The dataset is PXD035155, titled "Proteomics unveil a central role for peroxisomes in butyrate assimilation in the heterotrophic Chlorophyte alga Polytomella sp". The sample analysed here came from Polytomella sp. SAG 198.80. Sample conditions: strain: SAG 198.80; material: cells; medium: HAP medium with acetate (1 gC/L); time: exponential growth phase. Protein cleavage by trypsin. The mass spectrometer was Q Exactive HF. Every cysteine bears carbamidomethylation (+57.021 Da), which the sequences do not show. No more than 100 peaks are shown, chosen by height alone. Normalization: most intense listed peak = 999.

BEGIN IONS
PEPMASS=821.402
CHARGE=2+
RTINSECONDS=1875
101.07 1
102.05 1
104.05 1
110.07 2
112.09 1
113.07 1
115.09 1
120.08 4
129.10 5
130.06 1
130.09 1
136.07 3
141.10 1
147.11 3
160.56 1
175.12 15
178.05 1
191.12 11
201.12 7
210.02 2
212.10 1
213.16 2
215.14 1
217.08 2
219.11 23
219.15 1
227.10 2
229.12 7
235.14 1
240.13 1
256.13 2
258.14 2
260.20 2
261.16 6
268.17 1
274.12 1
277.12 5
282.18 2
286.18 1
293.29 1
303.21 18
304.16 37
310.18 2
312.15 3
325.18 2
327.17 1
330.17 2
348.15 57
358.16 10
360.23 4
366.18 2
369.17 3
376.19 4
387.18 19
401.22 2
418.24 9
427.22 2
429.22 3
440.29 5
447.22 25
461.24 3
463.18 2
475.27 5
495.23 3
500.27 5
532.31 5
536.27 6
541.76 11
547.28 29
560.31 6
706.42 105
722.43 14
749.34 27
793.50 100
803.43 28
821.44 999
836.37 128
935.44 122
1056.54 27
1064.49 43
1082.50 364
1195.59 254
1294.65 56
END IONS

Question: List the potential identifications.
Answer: AFEVIFVSSDKDER
Certainty: firm

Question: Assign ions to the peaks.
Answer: 102.05 immonium E, 112.09 immonium R-NH3, 120.08 immonium F, 175.12 y1, 191.12 a2, 201.12 int EV-CO, 213.16 int VI, 219.11 b2, 229.12 int EV, 261.16 int IF, 277.12 int FE, 304.16 y2, 348.15 b3, 360.23 int VIF, 376.19 int FEV, 447.22 b4, 532.31 a5, 541.76 y9++, 547.28 y4, 560.31 b5, 749.34 y6, 836.37 y7, 935.44 y8, 1064.49 y9-H2O, 1082.50 y9, 1195.59 y10, 1294.65 y11

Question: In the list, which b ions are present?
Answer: b2, b3, b4 and b5.

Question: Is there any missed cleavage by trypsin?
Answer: The number of missed sites is 1: after K11.

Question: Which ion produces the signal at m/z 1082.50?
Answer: m/z 1082.50 is y9: the last 9 residues (FVSSDKDER), charge 1+.

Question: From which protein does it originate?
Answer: Thioredoxin domain-containing protein (PPAR00522_LOCUS5615, A0A7S0UU34, Polytomella parva), residues 72 to 85.